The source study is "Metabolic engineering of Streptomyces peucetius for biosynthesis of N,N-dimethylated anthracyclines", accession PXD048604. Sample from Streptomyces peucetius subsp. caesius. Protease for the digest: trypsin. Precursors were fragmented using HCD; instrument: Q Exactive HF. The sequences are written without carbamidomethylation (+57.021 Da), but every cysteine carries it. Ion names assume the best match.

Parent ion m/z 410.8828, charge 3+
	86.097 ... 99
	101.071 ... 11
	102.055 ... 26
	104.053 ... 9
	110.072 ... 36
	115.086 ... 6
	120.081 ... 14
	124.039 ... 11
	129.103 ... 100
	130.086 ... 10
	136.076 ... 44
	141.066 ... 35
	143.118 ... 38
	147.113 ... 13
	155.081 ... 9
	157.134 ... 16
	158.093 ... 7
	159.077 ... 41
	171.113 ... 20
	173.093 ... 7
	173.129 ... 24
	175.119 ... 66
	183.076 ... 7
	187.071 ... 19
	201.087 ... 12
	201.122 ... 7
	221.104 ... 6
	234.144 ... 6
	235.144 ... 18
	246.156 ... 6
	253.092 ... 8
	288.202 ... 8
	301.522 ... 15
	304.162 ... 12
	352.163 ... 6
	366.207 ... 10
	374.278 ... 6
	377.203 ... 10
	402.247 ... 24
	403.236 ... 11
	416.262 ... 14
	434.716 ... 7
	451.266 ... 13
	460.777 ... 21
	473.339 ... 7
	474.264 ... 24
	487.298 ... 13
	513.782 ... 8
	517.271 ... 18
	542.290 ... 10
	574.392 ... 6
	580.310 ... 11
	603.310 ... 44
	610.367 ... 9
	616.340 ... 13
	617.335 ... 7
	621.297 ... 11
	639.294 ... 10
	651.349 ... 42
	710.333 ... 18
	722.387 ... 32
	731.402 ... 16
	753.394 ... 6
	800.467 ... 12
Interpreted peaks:
y1 175.119
y2 304.162
y4 474.264
y5 603.310
y6 731.402
y6(2+) 366.207
b2 187.071
y1-17 158.093
y9-18(2+) 513.782
a2 159.077
imm L/I 86.097
imm E 102.055
Likeliest peptide: GEEALKEAVER [secure, 99%]
Monoisotopic mass: 1229.6252 Da
Precursor mass error: +1.1 ppm
Bonds covered: 6 of 10
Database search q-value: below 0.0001
Protein: SDR family oxidoreductase (OGH68_05385, A0ABY6I1U5)
Location: 48-58
Protein's organism: Streptomyces peucetius
Measured neutral mass: 1229.627 Da
Residues the ladder does not order: G1-E2, E3-L5, A8-V9